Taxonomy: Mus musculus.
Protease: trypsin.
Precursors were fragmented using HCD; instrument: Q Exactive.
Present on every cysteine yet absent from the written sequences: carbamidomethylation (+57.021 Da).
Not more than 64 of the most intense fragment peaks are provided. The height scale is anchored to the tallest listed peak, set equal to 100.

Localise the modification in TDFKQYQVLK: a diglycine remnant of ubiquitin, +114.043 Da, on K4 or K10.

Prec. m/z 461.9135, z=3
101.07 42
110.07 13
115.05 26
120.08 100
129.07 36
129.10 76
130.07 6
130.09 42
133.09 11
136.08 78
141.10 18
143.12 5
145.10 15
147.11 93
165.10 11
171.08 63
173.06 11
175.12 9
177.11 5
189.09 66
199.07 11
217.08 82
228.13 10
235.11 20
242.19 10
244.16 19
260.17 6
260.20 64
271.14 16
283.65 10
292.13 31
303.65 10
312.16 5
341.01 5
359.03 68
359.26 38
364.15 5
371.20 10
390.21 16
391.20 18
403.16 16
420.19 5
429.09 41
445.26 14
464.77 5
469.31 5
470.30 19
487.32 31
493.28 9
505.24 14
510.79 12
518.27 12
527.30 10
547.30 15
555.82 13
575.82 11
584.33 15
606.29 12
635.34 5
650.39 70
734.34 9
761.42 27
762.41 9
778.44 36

Modification site K4, peptide TDFK(+114.04)QYQVLK. The site that agrees with y1 at 147.11, y2 at 260.20 and y5 at 650.39 is K4 and not K10.

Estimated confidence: 0.99
Fragment matches: 120.08 is Imm-F | 147.11 is y1 | 217.08 is b2 | 136.08 is Imm-Y | 129.10 is y1-H2O | 650.39 is y5 | 189.09 is a2 | 260.20 is y2 | 130.09 is y1-NH3 | 101.07 is Imm-Q | 359.26 is y3 | 778.44 is y6 | 487.32 is y4 | 292.13 is internal QY | 761.42 is y6-NH3 | 470.30 is y4-NH3 | 244.16 is y4(2+) | 391.20 is internal YQV | 390.21 is internal FK(+114.04) | 584.33 is y8(2+) | 505.24 is internal DFK(+114.04) | 510.79 is y7(2+) | 606.29 is b4 | 518.27 is internal FK(+114.04)Q | 575.82 is y8-NH3(2+) | 199.07 is b2-H2O | 371.20 is internal K(+114.04)Q | 303.65 is b4(2+) | 228.13 is internal QV | 242.19 is y2-H2O | 734.34 is b5 | 420.19 is internal QYQ | 364.15 is b3 | 469.31 is y4-H2O